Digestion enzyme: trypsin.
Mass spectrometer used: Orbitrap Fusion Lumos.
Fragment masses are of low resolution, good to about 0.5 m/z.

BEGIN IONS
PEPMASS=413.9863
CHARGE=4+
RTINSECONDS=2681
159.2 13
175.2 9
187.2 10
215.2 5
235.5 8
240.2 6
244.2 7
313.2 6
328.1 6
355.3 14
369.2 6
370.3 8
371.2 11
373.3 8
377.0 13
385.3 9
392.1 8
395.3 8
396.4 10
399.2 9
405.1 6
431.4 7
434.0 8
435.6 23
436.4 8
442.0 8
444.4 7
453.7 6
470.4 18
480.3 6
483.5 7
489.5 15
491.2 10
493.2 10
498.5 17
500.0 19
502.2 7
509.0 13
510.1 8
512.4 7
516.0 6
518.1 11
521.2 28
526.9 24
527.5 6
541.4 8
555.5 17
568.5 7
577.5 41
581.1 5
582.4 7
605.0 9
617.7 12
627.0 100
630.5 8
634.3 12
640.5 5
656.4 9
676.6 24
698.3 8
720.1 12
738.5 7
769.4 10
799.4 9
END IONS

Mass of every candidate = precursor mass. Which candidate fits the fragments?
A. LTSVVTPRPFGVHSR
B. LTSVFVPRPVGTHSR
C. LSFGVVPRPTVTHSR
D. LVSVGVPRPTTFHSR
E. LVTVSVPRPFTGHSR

Pick A, LTSVVTPRPFGVHSR. Matched b and y ion counts: 16 for A, 13 for B, 8 for C, 6 for D and 8 for E.

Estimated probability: 99%
Peak labels: y11^2+ 627.0; y10^2+ 577.5; y12^2+ 676.6; y9^2+ 526.9; y5 555.5; y4 498.5; y13^2+ 720.1; a2 187.2; y7 799.4; y1 175.2; y3 399.2; y2-H2O 244.2; b2 215.2